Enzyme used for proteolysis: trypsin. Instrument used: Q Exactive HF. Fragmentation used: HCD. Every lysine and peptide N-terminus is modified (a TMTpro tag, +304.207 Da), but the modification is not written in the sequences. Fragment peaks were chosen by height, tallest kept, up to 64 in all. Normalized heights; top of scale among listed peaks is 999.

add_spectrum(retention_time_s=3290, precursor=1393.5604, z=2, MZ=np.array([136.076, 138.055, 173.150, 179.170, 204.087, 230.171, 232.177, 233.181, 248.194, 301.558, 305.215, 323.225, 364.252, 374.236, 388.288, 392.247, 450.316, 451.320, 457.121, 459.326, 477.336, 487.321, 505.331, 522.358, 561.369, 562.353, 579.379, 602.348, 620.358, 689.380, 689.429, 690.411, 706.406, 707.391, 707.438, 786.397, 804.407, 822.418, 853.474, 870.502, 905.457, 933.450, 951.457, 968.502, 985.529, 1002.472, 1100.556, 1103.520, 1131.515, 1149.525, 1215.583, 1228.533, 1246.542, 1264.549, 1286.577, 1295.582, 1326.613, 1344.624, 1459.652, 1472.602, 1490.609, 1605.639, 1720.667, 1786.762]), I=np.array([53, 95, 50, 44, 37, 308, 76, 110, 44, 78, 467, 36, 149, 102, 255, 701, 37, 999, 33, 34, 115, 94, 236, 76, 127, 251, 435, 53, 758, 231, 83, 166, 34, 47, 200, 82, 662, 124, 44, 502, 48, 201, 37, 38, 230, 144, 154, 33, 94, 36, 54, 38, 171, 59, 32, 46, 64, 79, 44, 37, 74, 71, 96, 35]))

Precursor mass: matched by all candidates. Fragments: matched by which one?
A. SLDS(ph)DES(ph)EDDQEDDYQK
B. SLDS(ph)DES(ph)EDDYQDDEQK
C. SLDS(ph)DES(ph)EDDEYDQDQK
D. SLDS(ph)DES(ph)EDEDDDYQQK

(D)
The number of matched b and y ions is 7 for A, 7 for B, 8 for C and 12 for D.

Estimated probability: 0.99
Labelled peaks: 451.320 y1; 579.379 y2; 707.438 y3; 870.502 y4; 985.529 y5; 1100.556 y6; 1215.583 y7; 1344.624 y8; 1459.652 y9; 392.247 b1; 505.331 b2; 620.358 b3; 561.369 y2-H2O; 562.353 y2-NH3; 689.429 y3-H2O; 690.411 y3-NH3; 853.474 y4-NH3; 968.502 y5-NH3; 1326.613 y8-H2O; 1786.762 y12-H3PO4; 487.321 b2-H2O; 602.348 b3-H2O; 689.380 b4-H3PO4; 804.407 b5-H3PO4; 933.450 b6-H3PO4; 364.252 a1; 477.336 a2; 136.076 imm(Y); 305.215 cleaved tag